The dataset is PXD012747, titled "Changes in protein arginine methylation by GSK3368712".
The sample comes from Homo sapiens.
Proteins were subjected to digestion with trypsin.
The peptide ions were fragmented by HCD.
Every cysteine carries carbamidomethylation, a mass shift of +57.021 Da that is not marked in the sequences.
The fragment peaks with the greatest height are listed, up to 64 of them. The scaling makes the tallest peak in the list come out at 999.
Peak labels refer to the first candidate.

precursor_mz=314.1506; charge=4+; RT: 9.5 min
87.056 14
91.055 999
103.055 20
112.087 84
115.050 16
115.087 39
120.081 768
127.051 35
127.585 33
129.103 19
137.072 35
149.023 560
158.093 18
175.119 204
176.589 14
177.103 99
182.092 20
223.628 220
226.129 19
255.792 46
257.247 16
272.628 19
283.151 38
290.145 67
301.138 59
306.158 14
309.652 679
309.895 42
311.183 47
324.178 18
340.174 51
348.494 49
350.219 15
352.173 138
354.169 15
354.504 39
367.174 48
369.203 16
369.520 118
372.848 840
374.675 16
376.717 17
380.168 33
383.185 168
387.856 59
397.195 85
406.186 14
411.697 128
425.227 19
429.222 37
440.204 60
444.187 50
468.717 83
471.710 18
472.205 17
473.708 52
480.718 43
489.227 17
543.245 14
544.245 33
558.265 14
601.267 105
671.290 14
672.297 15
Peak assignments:
| m/z | ion |
|---|---|
| 87.056 | int GG-CO |
| 112.087 | immonium R-NH3 |
| 115.050 | int GG |
| 120.081 | immonium F |
| 158.093 | y(1)-NH3 |
| 175.119 | y(1) |
| 223.628 | y(3)++ |
| 255.792 | y(6)+++ |
| 272.628 | y(4)-NH3++ |
| 290.145 | y(2) |
| 301.138 | b(2)-NH3 |
| 309.652 | y(5)++ |
| 309.895 | precursor-NH3++++ |
| 311.183 | b(3)-CH4SO |
| 369.520 | y(10)+++ |
| 374.675 | y(6)-NH3++ |
| 383.185 | y(6)++ |
| 411.697 | y(7)++ |
| 425.227 | b(5)-CH4SO |
| 429.222 | y(3)-NH3 |
| 440.204 | y(8)++ |
| 444.187 | int GDRD |
| 468.717 | y(9)++ |
| 472.205 | b(5)-NH3 |
| 489.227 | b(5) |
| 544.245 | y(4)-NH3 |
| 601.267 | y(5)-NH3 |
Best hit: M[Oxidation]R[Methyl]GGGFGDRDR - confident
Mods: oxidation on M1 and methylation on R2
Precursor error: +0.2 ppm
Matched intensity: 47%
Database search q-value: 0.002
Protein: Probable ATP-dependent RNA helicase DDX17 (DDX17, Q92841)
Position in protein: 80-90
Observed mass: 1252.573 Da